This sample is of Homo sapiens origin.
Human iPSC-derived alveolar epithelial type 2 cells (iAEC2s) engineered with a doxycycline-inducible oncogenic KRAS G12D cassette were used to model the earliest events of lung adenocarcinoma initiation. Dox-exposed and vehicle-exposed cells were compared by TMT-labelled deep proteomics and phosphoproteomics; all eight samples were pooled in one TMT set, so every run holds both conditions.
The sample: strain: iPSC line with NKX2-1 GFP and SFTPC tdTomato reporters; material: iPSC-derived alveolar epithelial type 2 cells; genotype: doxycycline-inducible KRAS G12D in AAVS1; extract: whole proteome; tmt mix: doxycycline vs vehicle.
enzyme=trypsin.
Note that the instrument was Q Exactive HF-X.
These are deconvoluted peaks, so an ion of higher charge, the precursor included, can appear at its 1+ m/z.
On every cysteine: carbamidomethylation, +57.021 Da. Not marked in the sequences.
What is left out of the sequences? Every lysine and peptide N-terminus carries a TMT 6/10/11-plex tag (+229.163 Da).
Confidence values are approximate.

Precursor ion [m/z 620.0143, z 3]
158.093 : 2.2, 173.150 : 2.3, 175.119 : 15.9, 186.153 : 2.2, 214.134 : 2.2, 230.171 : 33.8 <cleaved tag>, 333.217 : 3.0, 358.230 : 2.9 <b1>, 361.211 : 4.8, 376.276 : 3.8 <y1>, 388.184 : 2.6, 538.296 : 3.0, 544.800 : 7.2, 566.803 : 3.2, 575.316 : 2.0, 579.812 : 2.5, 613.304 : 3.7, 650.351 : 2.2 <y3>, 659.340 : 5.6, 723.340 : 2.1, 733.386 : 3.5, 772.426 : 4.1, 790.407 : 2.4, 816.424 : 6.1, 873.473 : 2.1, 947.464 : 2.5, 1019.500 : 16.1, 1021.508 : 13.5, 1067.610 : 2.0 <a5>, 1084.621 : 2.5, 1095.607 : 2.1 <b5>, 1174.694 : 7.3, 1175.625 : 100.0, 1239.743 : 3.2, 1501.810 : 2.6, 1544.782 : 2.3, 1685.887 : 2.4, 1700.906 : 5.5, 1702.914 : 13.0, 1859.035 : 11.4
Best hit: QGYKCINCK (confidence 0.90)
Elemental formula: C72[13C]12H139N18[15N]3O21S2 | Theoretical neutral mass: 1857.0209 Da | Share of listed intensity explained: 15% | Backbone bonds with an ion: 4 of 8 | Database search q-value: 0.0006 | From protein: Protein kinase C iota type (PRKCI, P41743) | Stretches of unproven order: G2-C5, N7-C8